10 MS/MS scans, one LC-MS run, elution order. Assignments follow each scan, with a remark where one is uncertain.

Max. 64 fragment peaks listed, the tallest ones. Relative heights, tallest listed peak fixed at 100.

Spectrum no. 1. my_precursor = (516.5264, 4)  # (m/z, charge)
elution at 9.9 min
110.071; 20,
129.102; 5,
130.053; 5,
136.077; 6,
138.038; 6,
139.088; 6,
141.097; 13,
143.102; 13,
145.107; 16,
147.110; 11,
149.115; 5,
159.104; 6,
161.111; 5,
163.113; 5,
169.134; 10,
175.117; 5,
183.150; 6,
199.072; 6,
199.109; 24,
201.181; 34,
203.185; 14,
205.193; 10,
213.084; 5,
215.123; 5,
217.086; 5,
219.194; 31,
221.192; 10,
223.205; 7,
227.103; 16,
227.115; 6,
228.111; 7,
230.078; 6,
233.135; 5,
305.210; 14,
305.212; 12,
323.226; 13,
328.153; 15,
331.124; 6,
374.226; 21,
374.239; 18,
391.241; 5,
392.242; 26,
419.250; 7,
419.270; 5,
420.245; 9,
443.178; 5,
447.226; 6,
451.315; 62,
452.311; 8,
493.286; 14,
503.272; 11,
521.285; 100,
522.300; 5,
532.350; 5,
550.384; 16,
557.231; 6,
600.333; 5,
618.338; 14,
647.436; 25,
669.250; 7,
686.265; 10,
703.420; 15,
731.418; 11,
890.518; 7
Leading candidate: [+304.2054]-SEPIPETNNEPVK[+304.2054] at M+1 65%; alternatively [+304.2054]-SEPIPETN[+0.9840]NEPVK[+304.2054] 15%; alternatively [+304.2054]-SEPIPETNN[+0.9840]EPVK[+304.2054] 5%; alternatively anything else 15%
From protein: Protein disulfide-isomerase (Ahy_A07g033739, A0A445C9Y8)
Location: 369-381
Species: Arachis hypogaea
Matched peaks for the first candidate:
110.071; 20 = none,
129.102; 5 = none,
130.053; 5 = none,
136.077; 6 = none,
138.038; 6 = none,
139.088; 6 = none,
141.097; 13 = none,
143.102; 13 = none,
145.107; 16 = none,
147.110; 11 = none,
149.115; 5 = none,
159.104; 6 = none,
161.111; 5 = none,
163.113; 5 = none,
169.134; 10 = none,
175.117; 5 = none,
183.150; 6 = none,
199.072; 6 = none,
199.109; 24 = none,
201.181; 34 = none,
203.185; 14 = none,
205.193; 10 = none,
213.084; 5 = none,
215.123; 5 = none,
217.086; 5 = none,
219.194; 31 = none,
221.192; 10 = none,
223.205; 7 = none,
227.103; 16 = none,
227.115; 6 = none,
228.111; 7 = none,
230.078; 6 = none,
233.135; 5 = none,
305.210; 14 = cleaved tag,
305.212; 12 = none,
323.226; 13 = none,
328.153; 15 = none,
331.124; 6 = none,
374.226; 21 = none,
374.239; 18 = none,
391.241; 5 = none,
392.242; 26 = b1,
419.250; 7 = none,
419.270; 5 = none,
420.245; 9 = none,
443.178; 5 = none,
447.226; 6 = none,
451.315; 62 = y1,
452.311; 8 = none,
493.286; 14 = a2,
503.272; 11 = b2-H2O,
521.285; 100 = b2,
522.300; 5 = none,
532.350; 5 = none,
550.384; 16 = y2,
557.231; 6 = none,
600.333; 5 = none,
618.338; 14 = b3,
647.436; 25 = y3,
669.250; 7 = none,
686.265; 10 = none,
703.420; 15 = a4,
731.418; 11 = b4,
890.518; 7 = y5

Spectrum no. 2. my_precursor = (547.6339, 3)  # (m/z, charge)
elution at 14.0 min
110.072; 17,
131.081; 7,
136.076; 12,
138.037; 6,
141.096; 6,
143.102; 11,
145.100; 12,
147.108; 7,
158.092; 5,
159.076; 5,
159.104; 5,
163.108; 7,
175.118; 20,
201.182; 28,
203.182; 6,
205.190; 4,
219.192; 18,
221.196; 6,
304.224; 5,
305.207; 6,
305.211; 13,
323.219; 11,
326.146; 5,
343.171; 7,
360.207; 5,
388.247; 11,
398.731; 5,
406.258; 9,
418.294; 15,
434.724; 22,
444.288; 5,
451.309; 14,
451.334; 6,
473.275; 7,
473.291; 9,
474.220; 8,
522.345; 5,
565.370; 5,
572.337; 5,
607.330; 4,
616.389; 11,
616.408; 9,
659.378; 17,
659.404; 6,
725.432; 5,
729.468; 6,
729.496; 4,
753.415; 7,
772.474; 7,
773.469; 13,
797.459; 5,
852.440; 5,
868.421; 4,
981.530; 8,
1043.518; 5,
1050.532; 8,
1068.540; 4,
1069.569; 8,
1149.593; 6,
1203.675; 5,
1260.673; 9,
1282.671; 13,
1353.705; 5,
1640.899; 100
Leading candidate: [+304.2054]-RYEDISVLGQR at M+1 99%
From protein: Complex III subunit 9 (Ahy_A06g028204, A0A445CQN5)
Location: 58-68
Species: Arachis hypogaea
Matched peaks:
110.072; 17 = none,
131.081; 7 = none,
136.076; 12 = imm. Y,
138.037; 6 = none,
141.096; 6 = none,
143.102; 11 = none,
145.100; 12 = none,
147.108; 7 = none,
158.092; 5 = y1-NH3,
159.076; 5 = none,
159.104; 5 = none,
163.108; 7 = none,
175.118; 20 = y1,
201.182; 28 = none,
203.182; 6 = none,
205.190; 4 = none,
219.192; 18 = none,
221.196; 6 = none,
304.224; 5 = none,
305.207; 6 = none,
305.211; 13 = cleaved tag,
323.219; 11 = none,
326.146; 5 = none,
343.171; 7 = y3-NH3,
360.207; 5 = none,
388.247; 11 = none,
398.731; 5 = none,
406.258; 9 = none,
418.294; 15 = none,
434.724; 22 = b4(2+),
444.288; 5 = none,
451.309; 14 = none,
451.334; 6 = none,
473.275; 7 = none,
473.291; 9 = y4,
474.220; 8 = none,
522.345; 5 = none,
565.370; 5 = none,
572.337; 5 = none,
607.330; 4 = none,
616.389; 11 = none,
616.408; 9 = none,
659.378; 17 = y6,
659.404; 6 = none,
725.432; 5 = a3,
729.468; 6 = none,
729.496; 4 = none,
753.415; 7 = b3,
772.474; 7 = y7,
773.469; 13 = none,
797.459; 5 = none,
852.440; 5 = none,
868.421; 4 = none,
981.530; 8 = b5,
1043.518; 5 = none,
1050.532; 8 = b6-H2O,
1068.540; 4 = none,
1069.569; 8 = none,
1149.593; 6 = none,
1203.675; 5 = none,
1260.673; 9 = none,
1282.671; 13 = none,
1353.705; 5 = none,
1640.899; 100 = none

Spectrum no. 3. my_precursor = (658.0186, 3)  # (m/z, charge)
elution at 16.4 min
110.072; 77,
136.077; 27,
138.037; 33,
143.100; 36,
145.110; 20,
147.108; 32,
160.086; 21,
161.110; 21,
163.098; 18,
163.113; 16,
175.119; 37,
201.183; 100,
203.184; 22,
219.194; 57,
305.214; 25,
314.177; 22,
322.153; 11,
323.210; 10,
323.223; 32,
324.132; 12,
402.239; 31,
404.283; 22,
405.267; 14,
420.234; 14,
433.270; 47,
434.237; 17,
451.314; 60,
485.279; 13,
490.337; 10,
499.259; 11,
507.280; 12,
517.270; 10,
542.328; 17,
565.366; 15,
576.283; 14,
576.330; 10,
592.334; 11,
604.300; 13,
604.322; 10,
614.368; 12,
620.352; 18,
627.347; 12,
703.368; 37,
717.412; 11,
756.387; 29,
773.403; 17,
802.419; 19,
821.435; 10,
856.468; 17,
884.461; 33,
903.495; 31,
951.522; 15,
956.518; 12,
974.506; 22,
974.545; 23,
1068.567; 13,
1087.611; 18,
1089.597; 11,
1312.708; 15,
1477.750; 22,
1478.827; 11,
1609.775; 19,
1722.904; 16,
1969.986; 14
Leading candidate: [+304.2054]-QHGEQLATVVSDNLR at M+1 99%
From protein: YbaK/aminoacyl-tRNA synthetase-associated domain-containing protein (Ahy_A07g033654, A0A445C9R6)
Location: 353-367
Species: Arachis hypogaea
Matched peaks:
110.072; 77 = imm. H,
136.077; 27 = none,
138.037; 33 = none,
143.100; 36 = none,
145.110; 20 = none,
147.108; 32 = none,
160.086; 21 = none,
161.110; 21 = none,
163.098; 18 = none,
163.113; 16 = none,
175.119; 37 = y1,
201.183; 100 = none,
203.184; 22 = none,
219.194; 57 = none,
305.214; 25 = none,
314.177; 22 = b3(2+),
322.153; 11 = none,
323.210; 10 = none,
323.223; 32 = none,
324.132; 12 = none,
402.239; 31 = y3,
404.283; 22 = none,
405.267; 14 = a1,
420.234; 14 = none,
433.270; 47 = b1,
434.237; 17 = none,
451.314; 60 = none,
485.279; 13 = none,
490.337; 10 = none,
499.259; 11 = y4-H2O,
507.280; 12 = none,
517.270; 10 = y4,
542.328; 17 = a2,
565.366; 15 = none,
576.283; 14 = none,
576.330; 10 = none,
592.334; 11 = none,
604.300; 13 = y5,
604.322; 10 = none,
614.368; 12 = none,
620.352; 18 = none,
627.347; 12 = b3,
703.368; 37 = y6,
717.412; 11 = none,
756.387; 29 = b4,
773.403; 17 = none,
802.419; 19 = none,
821.435; 10 = none,
856.468; 17 = none,
884.461; 33 = b5,
903.495; 31 = y8,
951.522; 15 = none,
956.518; 12 = y9-H2O,
974.506; 22 = y9,
974.545; 23 = none,
1068.567; 13 = b7,
1087.611; 18 = y10,
1089.597; 11 = none,
1312.708; 15 = none,
1477.750; 22 = none,
1478.827; 11 = none,
1609.775; 19 = none,
1722.904; 16 = none,
1969.986; 14 = none

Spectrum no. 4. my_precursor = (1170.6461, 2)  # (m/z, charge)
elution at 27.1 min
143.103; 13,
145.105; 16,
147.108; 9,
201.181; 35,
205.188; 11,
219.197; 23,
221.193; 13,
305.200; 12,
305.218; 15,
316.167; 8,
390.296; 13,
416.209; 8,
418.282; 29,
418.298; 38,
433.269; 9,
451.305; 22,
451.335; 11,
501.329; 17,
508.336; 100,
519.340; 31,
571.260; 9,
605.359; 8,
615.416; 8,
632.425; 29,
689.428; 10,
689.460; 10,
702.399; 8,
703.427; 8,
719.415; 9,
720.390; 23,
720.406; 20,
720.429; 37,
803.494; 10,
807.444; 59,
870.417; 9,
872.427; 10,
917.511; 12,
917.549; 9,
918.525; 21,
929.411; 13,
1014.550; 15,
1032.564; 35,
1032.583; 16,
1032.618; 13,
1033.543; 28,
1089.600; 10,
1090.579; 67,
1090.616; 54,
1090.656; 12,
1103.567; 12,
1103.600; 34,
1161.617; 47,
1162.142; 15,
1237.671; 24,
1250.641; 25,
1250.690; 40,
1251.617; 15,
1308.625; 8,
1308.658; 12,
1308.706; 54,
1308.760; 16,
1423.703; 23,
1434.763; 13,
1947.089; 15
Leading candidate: [+304.2054]-LTLGGGNN[+0.9840]AFPSVSPDGK[+304.2054] 75%; alternatively [+304.2054]-LTLGGGN[+0.9840]NAFPSVSPDGK[+304.2054] 20%
Matched peaks for the first candidate:
143.103; 13 = none,
145.105; 16 = none,
147.108; 9 = none,
201.181; 35 = none,
205.188; 11 = none,
219.197; 23 = none,
221.193; 13 = none,
305.200; 12 = none,
305.218; 15 = none,
316.167; 8 = AFP internal,
390.296; 13 = a1,
416.209; 8 = none,
418.282; 29 = none,
418.298; 38 = b1,
433.269; 9 = none,
451.305; 22 = none,
451.335; 11 = none,
501.329; 17 = b2-H2O,
508.336; 100 = y2,
519.340; 31 = b2,
571.260; 9 = none,
605.359; 8 = y3-H2O,
615.416; 8 = none,
632.425; 29 = b3,
689.428; 10 = none,
689.460; 10 = b4,
702.399; 8 = y4-H2O,
703.427; 8 = none,
719.415; 9 = none,
720.390; 23 = none,
720.406; 20 = none,
720.429; 37 = y4,
803.494; 10 = b6,
807.444; 59 = y5,
870.417; 9 = none,
872.427; 10 = none,
917.511; 12 = none,
917.549; 9 = b7,
918.525; 21 = none,
929.411; 13 = none,
1014.550; 15 = b8-H2O,
1032.564; 35 = b8,
1032.583; 16 = none,
1032.618; 13 = none,
1033.543; 28 = none,
1089.600; 10 = none,
1090.579; 67 = none,
1090.616; 54 = y8,
1090.656; 12 = none,
1103.567; 12 = none,
1103.600; 34 = b9,
1161.617; 47 = precursor-H2O(2+),
1162.142; 15 = precursor-NH3(2+),
1237.671; 24 = y9,
1250.641; 25 = none,
1250.690; 40 = b10,
1251.617; 15 = none,
1308.625; 8 = none,
1308.658; 12 = none,
1308.706; 54 = y10,
1308.760; 16 = none,
1423.703; 23 = none,
1434.763; 13 = b12,
1947.089; 15 = none

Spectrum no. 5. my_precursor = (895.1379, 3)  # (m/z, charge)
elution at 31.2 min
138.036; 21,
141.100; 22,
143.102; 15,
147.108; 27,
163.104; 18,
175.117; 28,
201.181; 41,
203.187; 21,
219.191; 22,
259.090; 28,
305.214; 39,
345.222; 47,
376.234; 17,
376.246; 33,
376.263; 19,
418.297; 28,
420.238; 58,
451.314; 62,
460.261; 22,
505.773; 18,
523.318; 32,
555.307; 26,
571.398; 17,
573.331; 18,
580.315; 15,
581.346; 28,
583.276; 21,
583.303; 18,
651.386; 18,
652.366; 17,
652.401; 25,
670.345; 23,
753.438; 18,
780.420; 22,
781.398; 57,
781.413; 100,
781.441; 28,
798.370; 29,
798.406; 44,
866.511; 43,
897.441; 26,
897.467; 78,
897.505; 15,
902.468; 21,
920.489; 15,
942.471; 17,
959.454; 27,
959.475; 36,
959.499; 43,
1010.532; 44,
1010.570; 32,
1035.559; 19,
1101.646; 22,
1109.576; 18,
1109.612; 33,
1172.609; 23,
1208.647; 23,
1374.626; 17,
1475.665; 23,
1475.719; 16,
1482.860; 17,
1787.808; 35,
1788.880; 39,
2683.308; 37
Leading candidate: [+304.2054]-DYSQVLVVTSDNVGSNQIN[+0.9840]GIR 98%
Matched peaks:
138.036; 21 = none,
141.100; 22 = none,
143.102; 15 = none,
147.108; 27 = none,
163.104; 18 = none,
175.117; 28 = y1,
201.181; 41 = none,
203.187; 21 = none,
219.191; 22 = none,
259.090; 28 = none,
305.214; 39 = cleaved tag,
345.222; 47 = y3,
376.234; 17 = none,
376.246; 33 = none,
376.263; 19 = none,
418.297; 28 = none,
420.238; 58 = b1,
451.314; 62 = none,
460.261; 22 = none,
505.773; 18 = none,
523.318; 32 = none,
555.307; 26 = a2,
571.398; 17 = none,
573.331; 18 = y5,
580.315; 15 = none,
581.346; 28 = none,
583.276; 21 = none,
583.303; 18 = b2,
651.386; 18 = none,
652.366; 17 = none,
652.401; 25 = none,
670.345; 23 = b3,
753.438; 18 = none,
780.420; 22 = none,
781.398; 57 = none,
781.413; 100 = none,
781.441; 28 = none,
798.370; 29 = none,
798.406; 44 = b4,
866.511; 43 = none,
897.441; 26 = none,
897.467; 78 = b5,
897.505; 15 = none,
902.468; 21 = y8,
920.489; 15 = none,
942.471; 17 = y9-NH3,
959.454; 27 = none,
959.475; 36 = none,
959.499; 43 = y9,
1010.532; 44 = b6,
1010.570; 32 = none,
1035.559; 19 = none,
1101.646; 22 = none,
1109.576; 18 = none,
1109.612; 33 = b7,
1172.609; 23 = y11,
1208.647; 23 = none,
1374.626; 17 = none,
1475.665; 23 = none,
1475.719; 16 = y14,
1482.860; 17 = none,
1787.808; 35 = none,
1788.880; 39 = none,
2683.308; 37 = none

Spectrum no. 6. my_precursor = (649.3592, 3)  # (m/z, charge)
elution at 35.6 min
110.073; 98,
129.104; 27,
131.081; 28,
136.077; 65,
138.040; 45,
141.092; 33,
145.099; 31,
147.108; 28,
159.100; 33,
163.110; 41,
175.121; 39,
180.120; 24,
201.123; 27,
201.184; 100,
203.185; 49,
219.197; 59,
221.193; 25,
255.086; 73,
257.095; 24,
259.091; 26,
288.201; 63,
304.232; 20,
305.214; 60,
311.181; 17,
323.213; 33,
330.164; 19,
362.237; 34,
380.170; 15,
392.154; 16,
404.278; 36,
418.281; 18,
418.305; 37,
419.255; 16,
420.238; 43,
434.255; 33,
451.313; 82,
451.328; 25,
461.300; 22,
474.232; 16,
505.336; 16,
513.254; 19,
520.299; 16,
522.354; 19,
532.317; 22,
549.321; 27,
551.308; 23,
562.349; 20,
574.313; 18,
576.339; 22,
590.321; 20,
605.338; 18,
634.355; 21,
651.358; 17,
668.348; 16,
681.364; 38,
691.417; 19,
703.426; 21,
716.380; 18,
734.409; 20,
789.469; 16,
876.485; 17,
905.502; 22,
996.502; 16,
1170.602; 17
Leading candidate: [+304.2054]-GVN[+0.9840]GTVAHEFIIDLR 99%
Matched peaks:
110.073; 98 = imm. H,
129.104; 27 = none,
131.081; 28 = none,
136.077; 65 = none,
138.040; 45 = none,
141.092; 33 = none,
145.099; 31 = none,
147.108; 28 = none,
159.100; 33 = none,
163.110; 41 = none,
175.121; 39 = y1,
180.120; 24 = none,
201.123; 27 = none,
201.184; 100 = none,
203.185; 49 = none,
219.197; 59 = none,
221.193; 25 = none,
255.086; 73 = none,
257.095; 24 = none,
259.091; 26 = none,
288.201; 63 = y2,
304.232; 20 = none,
305.214; 60 = cleaved tag,
311.181; 17 = none,
323.213; 33 = none,
330.164; 19 = none,
362.237; 34 = b1,
380.170; 15 = none,
392.154; 16 = none,
404.278; 36 = none,
418.281; 18 = none,
418.305; 37 = none,
419.255; 16 = none,
420.238; 43 = none,
434.255; 33 = none,
451.313; 82 = none,
451.328; 25 = none,
461.300; 22 = b2,
474.232; 16 = none,
505.336; 16 = none,
513.254; 19 = none,
520.299; 16 = none,
522.354; 19 = none,
532.317; 22 = none,
549.321; 27 = none,
551.308; 23 = none,
562.349; 20 = none,
574.313; 18 = none,
576.339; 22 = b3,
590.321; 20 = none,
605.338; 18 = none,
634.355; 21 = none,
651.358; 17 = none,
668.348; 16 = none,
681.364; 38 = none,
691.417; 19 = none,
703.426; 21 = none,
716.380; 18 = b5-H2O,
734.409; 20 = b5,
789.469; 16 = none,
876.485; 17 = none,
905.502; 22 = y7,
996.502; 16 = none,
1170.602; 17 = b9

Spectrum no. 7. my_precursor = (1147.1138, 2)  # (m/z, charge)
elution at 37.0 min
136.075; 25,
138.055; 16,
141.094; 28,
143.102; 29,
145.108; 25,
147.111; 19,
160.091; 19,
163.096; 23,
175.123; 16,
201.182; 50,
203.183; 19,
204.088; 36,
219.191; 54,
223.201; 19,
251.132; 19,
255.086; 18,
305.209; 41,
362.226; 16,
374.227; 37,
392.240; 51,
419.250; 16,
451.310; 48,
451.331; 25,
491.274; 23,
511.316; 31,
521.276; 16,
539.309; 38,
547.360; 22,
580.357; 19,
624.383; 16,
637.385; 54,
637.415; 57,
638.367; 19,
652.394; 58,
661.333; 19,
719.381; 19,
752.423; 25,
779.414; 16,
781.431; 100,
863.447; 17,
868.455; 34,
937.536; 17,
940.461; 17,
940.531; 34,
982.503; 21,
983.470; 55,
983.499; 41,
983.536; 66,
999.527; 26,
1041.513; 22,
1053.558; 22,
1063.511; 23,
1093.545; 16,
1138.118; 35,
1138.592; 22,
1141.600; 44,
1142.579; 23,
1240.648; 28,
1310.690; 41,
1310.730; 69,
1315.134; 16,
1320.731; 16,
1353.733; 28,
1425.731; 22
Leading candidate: [+304.2054]-SFLESN[+0.9840]GTVLSTDWK[+304.2054] 98%
Matched peaks:
136.075; 25 = none,
138.055; 16 = none,
141.094; 28 = none,
143.102; 29 = none,
145.108; 25 = none,
147.111; 19 = none,
160.091; 19 = none,
163.096; 23 = none,
175.123; 16 = none,
201.182; 50 = none,
203.183; 19 = none,
204.088; 36 = none,
219.191; 54 = none,
223.201; 19 = none,
251.132; 19 = none,
255.086; 18 = none,
305.209; 41 = cleaved tag,
362.226; 16 = none,
374.227; 37 = none,
392.240; 51 = b1,
419.250; 16 = none,
451.310; 48 = y1,
451.331; 25 = none,
491.274; 23 = none,
511.316; 31 = a2,
521.276; 16 = none,
539.309; 38 = b2,
547.360; 22 = none,
580.357; 19 = none,
624.383; 16 = none,
637.385; 54 = y2,
637.415; 57 = none,
638.367; 19 = none,
652.394; 58 = b3,
661.333; 19 = none,
719.381; 19 = none,
752.423; 25 = y3,
779.414; 16 = none,
781.431; 100 = b4,
863.447; 17 = none,
868.455; 34 = b5,
937.536; 17 = none,
940.461; 17 = none,
940.531; 34 = none,
982.503; 21 = none,
983.470; 55 = none,
983.499; 41 = b6,
983.536; 66 = none,
999.527; 26 = none,
1041.513; 22 = none,
1053.558; 22 = none,
1063.511; 23 = none,
1093.545; 16 = none,
1138.118; 35 = precursor-H2O(2+),
1138.592; 22 = precursor-NH3(2+),
1141.600; 44 = none,
1142.579; 23 = none,
1240.648; 28 = b9,
1310.690; 41 = none,
1310.730; 69 = y9,
1315.134; 16 = none,
1320.731; 16 = none,
1353.733; 28 = b10,
1425.731; 22 = y10

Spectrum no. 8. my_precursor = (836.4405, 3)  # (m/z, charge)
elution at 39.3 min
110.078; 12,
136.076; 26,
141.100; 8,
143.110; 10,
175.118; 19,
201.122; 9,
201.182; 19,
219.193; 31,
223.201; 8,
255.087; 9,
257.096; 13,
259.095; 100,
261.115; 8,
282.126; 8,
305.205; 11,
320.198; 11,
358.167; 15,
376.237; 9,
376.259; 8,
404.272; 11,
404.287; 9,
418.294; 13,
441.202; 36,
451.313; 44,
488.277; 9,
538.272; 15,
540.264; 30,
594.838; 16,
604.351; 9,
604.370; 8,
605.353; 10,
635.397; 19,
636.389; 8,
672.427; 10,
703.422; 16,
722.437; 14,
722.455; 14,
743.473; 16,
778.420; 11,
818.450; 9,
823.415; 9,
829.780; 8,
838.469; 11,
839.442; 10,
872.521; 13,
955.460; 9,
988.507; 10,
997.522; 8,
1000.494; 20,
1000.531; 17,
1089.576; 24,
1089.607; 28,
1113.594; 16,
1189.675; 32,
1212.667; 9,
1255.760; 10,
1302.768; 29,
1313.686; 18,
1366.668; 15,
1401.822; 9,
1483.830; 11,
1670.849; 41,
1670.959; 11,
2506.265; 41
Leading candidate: [+304.2054]-VQMDAFLEDGSHEATIAVIR at M+1 55%; alternatively anything else 45%
Matched peaks:
110.078; 12 = none,
136.076; 26 = none,
141.100; 8 = none,
143.110; 10 = none,
175.118; 19 = y1,
201.122; 9 = none,
201.182; 19 = none,
219.193; 31 = none,
223.201; 8 = none,
255.087; 9 = none,
257.096; 13 = none,
259.095; 100 = none,
261.115; 8 = none,
282.126; 8 = none,
305.205; 11 = none,
320.198; 11 = none,
358.167; 15 = none,
376.237; 9 = none,
376.259; 8 = none,
404.272; 11 = none,
404.287; 9 = b1,
418.294; 13 = none,
441.202; 36 = none,
451.313; 44 = none,
488.277; 9 = none,
538.272; 15 = none,
540.264; 30 = none,
594.838; 16 = none,
604.351; 9 = none,
604.370; 8 = none,
605.353; 10 = none,
635.397; 19 = a3,
636.389; 8 = none,
672.427; 10 = y6,
703.422; 16 = none,
722.437; 14 = none,
722.455; 14 = none,
743.473; 16 = y7,
778.420; 11 = b4,
818.450; 9 = none,
823.415; 9 = none,
829.780; 8 = none,
838.469; 11 = none,
839.442; 10 = none,
872.521; 13 = y8,
955.460; 9 = none,
988.507; 10 = none,
997.522; 8 = none,
1000.494; 20 = none,
1000.531; 17 = none,
1089.576; 24 = none,
1089.607; 28 = none,
1113.594; 16 = none,
1189.675; 32 = none,
1212.667; 9 = none,
1255.760; 10 = none,
1302.768; 29 = none,
1313.686; 18 = none,
1366.668; 15 = none,
1401.822; 9 = none,
1483.830; 11 = none,
1670.849; 41 = none,
1670.959; 11 = none,
2506.265; 41 = none

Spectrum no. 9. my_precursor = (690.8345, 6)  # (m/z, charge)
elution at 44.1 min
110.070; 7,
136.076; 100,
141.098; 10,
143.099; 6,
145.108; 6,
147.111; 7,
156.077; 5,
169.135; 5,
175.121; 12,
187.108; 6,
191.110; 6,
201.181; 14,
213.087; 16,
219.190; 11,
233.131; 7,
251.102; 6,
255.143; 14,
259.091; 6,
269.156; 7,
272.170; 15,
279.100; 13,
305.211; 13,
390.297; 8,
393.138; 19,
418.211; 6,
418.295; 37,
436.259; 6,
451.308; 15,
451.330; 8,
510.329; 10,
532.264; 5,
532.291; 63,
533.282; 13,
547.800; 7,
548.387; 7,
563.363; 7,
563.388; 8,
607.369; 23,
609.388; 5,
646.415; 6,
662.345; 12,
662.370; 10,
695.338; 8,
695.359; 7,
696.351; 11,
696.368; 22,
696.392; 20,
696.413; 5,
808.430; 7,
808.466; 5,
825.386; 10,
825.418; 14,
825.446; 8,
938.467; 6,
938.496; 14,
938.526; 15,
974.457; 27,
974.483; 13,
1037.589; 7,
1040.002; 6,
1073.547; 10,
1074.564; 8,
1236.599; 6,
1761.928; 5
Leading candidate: [+304.2054]-IYDYDVYNDLGNPDVDN[+0.9840]SLARPVLGGSSEYPYPR at M+1 40%; alternatively [+304.2054]-IYDYDVYNDLGN[+0.9840]PDVDNSLARPVLGGSSEYPYPR at M+1 15%; alternatively [+304.2054]-IYDYDVYN[+0.9840]DLGNPDVDN[+0.9840]SLARPVLGGSSEYPYPR 10%; alternatively [+304.2054]-IYDYDVYNDLGN[+0.9840]PDVDN[+0.9840]SLARPVLGGSSEYPYPR 10%; alternatively anything else 25%
Matched peaks for the first candidate:
110.070; 7 = none,
136.076; 100 = imm. Y,
141.098; 10 = none,
143.099; 6 = none,
145.108; 6 = none,
147.111; 7 = none,
156.077; 5 = none,
169.135; 5 = none,
175.121; 12 = y1,
187.108; 6 = none,
191.110; 6 = none,
201.181; 14 = none,
213.087; 16 = PD internal,
219.190; 11 = none,
233.131; 7 = none,
251.102; 6 = YD-CO internal,
255.143; 14 = y2-NH3,
259.091; 6 = none,
269.156; 7 = none,
272.170; 15 = y2,
279.100; 13 = YD internal,
305.211; 13 = cleaved tag,
390.297; 8 = a1,
393.138; 19 = YND internal,
418.211; 6 = y3-NH3,
418.295; 37 = b1,
436.259; 6 = none,
451.308; 15 = none,
451.330; 8 = none,
510.329; 10 = none,
532.264; 5 = none,
532.291; 63 = y4,
533.282; 13 = none,
547.800; 7 = none,
548.387; 7 = none,
563.363; 7 = none,
563.388; 8 = none,
607.369; 23 = none,
609.388; 5 = none,
646.415; 6 = none,
662.345; 12 = none,
662.370; 10 = none,
695.338; 8 = none,
695.359; 7 = y5,
696.351; 11 = none,
696.368; 22 = y5 iso1,
696.392; 20 = b3,
696.413; 5 = none,
808.430; 7 = none,
808.466; 5 = none,
825.386; 10 = none,
825.418; 14 = none,
825.446; 8 = none,
938.467; 6 = none,
938.496; 14 = none,
938.526; 15 = none,
974.457; 27 = none,
974.483; 13 = b5,
1037.589; 7 = none,
1040.002; 6 = y19(2+),
1073.547; 10 = b6,
1074.564; 8 = none,
1236.599; 6 = b7,
1761.928; 5 = y16

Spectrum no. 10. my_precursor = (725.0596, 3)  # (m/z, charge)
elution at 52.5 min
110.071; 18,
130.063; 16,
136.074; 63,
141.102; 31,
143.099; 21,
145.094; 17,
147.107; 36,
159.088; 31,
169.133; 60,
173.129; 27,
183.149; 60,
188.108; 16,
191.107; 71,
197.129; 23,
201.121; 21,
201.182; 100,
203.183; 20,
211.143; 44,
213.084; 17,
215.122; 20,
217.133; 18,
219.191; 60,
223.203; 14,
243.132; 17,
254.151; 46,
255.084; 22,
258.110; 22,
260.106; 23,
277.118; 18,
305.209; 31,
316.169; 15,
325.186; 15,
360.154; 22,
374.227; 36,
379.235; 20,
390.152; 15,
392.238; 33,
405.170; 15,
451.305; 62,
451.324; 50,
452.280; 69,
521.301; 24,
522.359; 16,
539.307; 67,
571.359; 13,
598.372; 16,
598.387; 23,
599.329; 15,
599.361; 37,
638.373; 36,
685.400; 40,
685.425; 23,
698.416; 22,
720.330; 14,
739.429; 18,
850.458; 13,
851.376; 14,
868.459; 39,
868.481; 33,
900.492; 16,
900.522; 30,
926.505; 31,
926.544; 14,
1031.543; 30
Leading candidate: LAMQEFMILPVGASSFK[+304.2054] 85%; alternatively anything else 15%
Matched peaks:
110.071; 18 = none,
130.063; 16 = none,
136.074; 63 = none,
141.102; 31 = none,
143.099; 21 = none,
145.094; 17 = none,
147.107; 36 = none,
159.088; 31 = none,
169.133; 60 = none,
173.129; 27 = none,
183.149; 60 = none,
188.108; 16 = none,
191.107; 71 = none,
197.129; 23 = none,
201.121; 21 = none,
201.182; 100 = none,
203.183; 20 = none,
211.143; 44 = none,
213.084; 17 = none,
215.122; 20 = none,
217.133; 18 = none,
219.191; 60 = none,
223.203; 14 = none,
243.132; 17 = none,
254.151; 46 = none,
255.084; 22 = none,
258.110; 22 = none,
260.106; 23 = none,
277.118; 18 = none,
305.209; 31 = none,
316.169; 15 = b3,
325.186; 15 = none,
360.154; 22 = none,
374.227; 36 = none,
379.235; 20 = none,
390.152; 15 = none,
392.238; 33 = none,
405.170; 15 = none,
451.305; 62 = none,
451.324; 50 = y1,
452.280; 69 = none,
521.301; 24 = none,
522.359; 16 = none,
539.307; 67 = none,
571.359; 13 = none,
598.372; 16 = none,
598.387; 23 = y2,
599.329; 15 = none,
599.361; 37 = none,
638.373; 36 = none,
685.400; 40 = none,
685.425; 23 = y3,
698.416; 22 = none,
720.330; 14 = b6,
739.429; 18 = none,
850.458; 13 = none,
851.376; 14 = b7,
868.459; 39 = none,
868.481; 33 = none,
900.492; 16 = none,
900.522; 30 = y6,
926.505; 31 = none,
926.544; 14 = none,
1031.543; 30 = none

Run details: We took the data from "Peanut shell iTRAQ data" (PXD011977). The sample under study is from Arachis hypogaea. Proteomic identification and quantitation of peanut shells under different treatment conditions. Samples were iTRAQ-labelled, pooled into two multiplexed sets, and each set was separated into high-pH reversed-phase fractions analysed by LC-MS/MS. Conditions of this sample: run type: fraction series; material: shell; extract: high-pH reversed-phase peptide fraction; itraq channels: mixed treatment conditions. Protein cleavage by trypsin. Measured on TripleTOF 5600.